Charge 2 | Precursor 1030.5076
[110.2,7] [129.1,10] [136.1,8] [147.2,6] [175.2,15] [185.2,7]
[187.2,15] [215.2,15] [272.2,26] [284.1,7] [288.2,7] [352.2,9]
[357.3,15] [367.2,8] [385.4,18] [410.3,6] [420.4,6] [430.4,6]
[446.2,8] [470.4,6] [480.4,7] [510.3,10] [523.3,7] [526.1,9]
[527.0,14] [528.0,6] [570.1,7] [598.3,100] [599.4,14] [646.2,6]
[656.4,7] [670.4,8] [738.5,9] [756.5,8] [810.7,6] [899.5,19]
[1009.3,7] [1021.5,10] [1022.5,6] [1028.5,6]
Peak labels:
175.2: y1
598.3: y4
899.5: y7
1028.5: y8
215.2: b2
272.2: b3
385.4: b4
367.2: b4-H2O
480.4: b5-H2O
187.2: a2
357.3: a4
470.4: a5
1021.5: parent-H2O++
136.1: immonium Y
599.4: y4 13C
What it could be: {"TIGLLGGM[+15.9949]SWESTIPYYR": 0.80, "TIGLIGGM[+15.9949]SWESTIPYYR": 0.10}
Leucine and isoleucine cannot be told apart here.

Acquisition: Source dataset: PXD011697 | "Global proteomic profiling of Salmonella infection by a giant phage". Protein cleavage by trypsin. The spectra were recorded on Orbitrap Fusion Lumos. Fragment masses are of low resolution, good to about 0.5 m/z.